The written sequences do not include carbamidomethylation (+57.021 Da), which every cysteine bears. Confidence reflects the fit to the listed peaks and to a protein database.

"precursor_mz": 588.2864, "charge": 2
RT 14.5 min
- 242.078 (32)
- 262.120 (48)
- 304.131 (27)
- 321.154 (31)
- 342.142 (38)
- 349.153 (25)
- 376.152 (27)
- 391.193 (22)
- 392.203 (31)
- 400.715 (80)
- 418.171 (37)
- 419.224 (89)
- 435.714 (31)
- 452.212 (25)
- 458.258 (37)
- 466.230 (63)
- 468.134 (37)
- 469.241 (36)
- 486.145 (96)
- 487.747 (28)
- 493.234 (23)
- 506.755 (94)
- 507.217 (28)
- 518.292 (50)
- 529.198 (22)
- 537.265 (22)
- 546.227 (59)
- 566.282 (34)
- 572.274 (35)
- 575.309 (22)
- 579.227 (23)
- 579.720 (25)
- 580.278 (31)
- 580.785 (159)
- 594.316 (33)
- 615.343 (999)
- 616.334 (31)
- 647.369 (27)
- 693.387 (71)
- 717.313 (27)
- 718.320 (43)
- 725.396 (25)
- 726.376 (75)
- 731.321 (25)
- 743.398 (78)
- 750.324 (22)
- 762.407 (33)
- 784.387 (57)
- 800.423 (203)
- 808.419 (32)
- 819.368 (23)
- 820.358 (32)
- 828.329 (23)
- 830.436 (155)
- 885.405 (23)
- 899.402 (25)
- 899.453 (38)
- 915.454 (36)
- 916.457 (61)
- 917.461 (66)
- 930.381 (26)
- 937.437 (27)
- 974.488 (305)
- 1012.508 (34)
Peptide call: YPDPQQNSVK (good, 90%)
Molecular formula: C51H78N14O18
Calculated mass: 1174.5619 Da
Share of listed intensity explained: 13%
Measured neutral mass: 1174.558 Da
Residues the ladder does not order: P4-Q5, Q6-S8, V9-K10
Fragment assignments: 376.152 -> b(3) | 392.203 -> y(7)-NH3 2+ | 400.715 -> y(7) 2+ | 506.755 -> y(9) 2+ | 575.309 -> y(5) | 800.423 -> y(7) | 915.454 -> y(8) | 930.381 -> b(8) | 1012.508 -> y(9)

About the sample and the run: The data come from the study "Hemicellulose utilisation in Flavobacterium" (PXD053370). Taxon: Flavobacterium sp. F52. Sample conditions: strain: DSM2064 (UW101); material: whole cells; medium: minimal A medium with xyloglucan. Proteolytic enzyme: trypsin. MS/MS acquired on Orbitrap Fusion.